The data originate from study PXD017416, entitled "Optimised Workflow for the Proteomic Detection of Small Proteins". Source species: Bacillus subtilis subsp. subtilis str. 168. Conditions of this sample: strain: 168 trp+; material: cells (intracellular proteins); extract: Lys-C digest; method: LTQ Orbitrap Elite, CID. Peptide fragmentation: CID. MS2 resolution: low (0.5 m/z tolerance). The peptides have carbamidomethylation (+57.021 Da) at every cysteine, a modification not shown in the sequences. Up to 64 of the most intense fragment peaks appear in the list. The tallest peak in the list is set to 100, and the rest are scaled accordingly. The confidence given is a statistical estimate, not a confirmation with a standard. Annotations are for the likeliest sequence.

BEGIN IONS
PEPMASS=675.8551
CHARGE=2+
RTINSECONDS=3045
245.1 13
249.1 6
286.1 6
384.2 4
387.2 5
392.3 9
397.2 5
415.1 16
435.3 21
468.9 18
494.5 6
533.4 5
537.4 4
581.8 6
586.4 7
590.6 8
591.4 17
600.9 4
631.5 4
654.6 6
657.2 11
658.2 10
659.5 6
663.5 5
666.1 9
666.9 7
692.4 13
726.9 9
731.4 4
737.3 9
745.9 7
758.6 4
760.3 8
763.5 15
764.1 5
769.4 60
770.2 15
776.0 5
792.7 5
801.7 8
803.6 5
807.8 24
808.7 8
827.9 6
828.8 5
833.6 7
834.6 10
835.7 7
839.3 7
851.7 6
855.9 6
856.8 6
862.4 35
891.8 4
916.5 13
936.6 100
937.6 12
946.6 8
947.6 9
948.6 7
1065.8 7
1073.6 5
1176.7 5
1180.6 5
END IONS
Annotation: y3 +FIR at 435.3; y5 +GV at 591.4; y6 +T at 692.4; y8 +PF at 936.6; y8++ at 468.9; y9++ +E at 533.4; y10 +D at 1180.6; b3 +GLD at 286.1; b4 +E at 415.1; b6 +PF at 659.5; b7 +T at 760.3; b9 +GV at 916.5; b11 +FI at 1176.7; b4-H2O at 397.2; a4 at 387.2; y8 isotope at 937.6
Peptide matches:
#1 GLDEPFTGVFIR: 0.99
Calculated monoisotopic mass: 1349.6980 Da
Precursor error: -1.7 ppm
Bonds covered: 7 of 11
Source protein: Pyridoxal 5'-phosphate synthase subunit PdxT (pdxT, P37528)
Precursor neutral mass: 1349.696 Da
Order taken from the database: G1-L2, P5-F6, G8-V9, F10-I11